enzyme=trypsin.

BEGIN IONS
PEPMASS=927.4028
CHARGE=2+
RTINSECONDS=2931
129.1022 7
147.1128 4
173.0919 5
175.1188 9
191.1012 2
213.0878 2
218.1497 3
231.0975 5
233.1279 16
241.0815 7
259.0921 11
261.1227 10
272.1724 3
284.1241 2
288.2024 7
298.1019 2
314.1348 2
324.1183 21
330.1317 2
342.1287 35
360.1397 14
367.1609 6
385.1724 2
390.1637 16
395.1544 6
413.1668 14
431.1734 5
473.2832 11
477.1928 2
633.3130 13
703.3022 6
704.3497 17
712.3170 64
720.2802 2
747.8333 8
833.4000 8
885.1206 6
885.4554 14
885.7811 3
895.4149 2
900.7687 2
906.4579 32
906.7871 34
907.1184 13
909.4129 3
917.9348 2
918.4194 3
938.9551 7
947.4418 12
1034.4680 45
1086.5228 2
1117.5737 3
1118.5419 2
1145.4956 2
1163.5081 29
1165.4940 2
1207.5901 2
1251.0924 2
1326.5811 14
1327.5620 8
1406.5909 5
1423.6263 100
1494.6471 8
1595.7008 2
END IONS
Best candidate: EETAPYESNEAC[+57.0215]GQLR (99%)
Modified residues: carbamidomethylation on C12 | Chemical formula: C75H116N22O31S | Matched intensity: 69% | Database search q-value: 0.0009 | Protein match: IgGFc-binding protein (FCGBP, Q9Y6R7) | Species: Homo sapiens | Peptide ends: one end was not made by the enzyme
Assigned peaks:
175.1188,y1
288.2024,y2
473.2832,y4
633.3130,y5
704.3497,y6
833.4000,y7
947.4418,y8
1034.4680,y9
1163.5081,y10
1326.5811,y11
1423.6263,y12
712.3170,y12++
747.8333,y13++
1595.7008,y14
259.0921,b2
360.1397,b3
431.1734,b4
1145.4956,y10-H2O
1406.5909,y12-NH3
241.0815,b2-H2O
342.1287,b3-H2O
413.1668,b4-H2O
231.0975,a2
173.0919,internal-TA
233.1279,internal-PY-CO
261.1227,internal-PY
390.1637,internal-PYE
720.2802,internal-PYESNE